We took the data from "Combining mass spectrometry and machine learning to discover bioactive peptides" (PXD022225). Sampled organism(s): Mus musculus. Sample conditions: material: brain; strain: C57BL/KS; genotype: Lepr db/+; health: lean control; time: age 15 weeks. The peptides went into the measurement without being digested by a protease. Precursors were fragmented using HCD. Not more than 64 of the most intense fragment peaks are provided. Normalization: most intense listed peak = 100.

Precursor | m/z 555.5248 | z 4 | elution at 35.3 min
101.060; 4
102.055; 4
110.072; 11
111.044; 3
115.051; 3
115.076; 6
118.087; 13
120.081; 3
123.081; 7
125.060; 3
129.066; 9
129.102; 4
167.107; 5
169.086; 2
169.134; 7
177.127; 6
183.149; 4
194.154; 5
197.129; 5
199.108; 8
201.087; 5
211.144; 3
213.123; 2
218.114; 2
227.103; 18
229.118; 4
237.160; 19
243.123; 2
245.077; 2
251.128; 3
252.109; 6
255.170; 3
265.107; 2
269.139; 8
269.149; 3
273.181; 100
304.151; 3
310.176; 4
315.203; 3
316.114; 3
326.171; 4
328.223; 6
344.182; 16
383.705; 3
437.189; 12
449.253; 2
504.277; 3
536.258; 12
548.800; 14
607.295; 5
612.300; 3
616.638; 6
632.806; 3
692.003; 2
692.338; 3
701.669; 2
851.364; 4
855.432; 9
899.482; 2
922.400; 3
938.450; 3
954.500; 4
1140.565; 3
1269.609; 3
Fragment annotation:
102.06,imm E
110.07,imm H
118.09,y1
229.12,y2-18
252.11,b2
304.15,b6^2
316.11,AED internal
326.17,y3-18
344.18,y3
437.19,b4
536.26,b5
607.30,b6
612.30,PKDDGV internal
632.81,b12^2
851.36,b8
922.40,b9
938.45,b18^2
First choice: HNGQVAEDAVSRPKDDGVPEV
ID confidence: 90%
Chemical formula: C92H147N29O35; Calculated monoisotopic mass: 2218.0614 Da; Mass error: +3.9 ppm; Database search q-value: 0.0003; Organism: Mus musculus; Neutral mass: 2218.070 Da; Order taken from the database: H1-N2, G3-Q4, E7-D8, V10-R12, P13-V18, P19-E20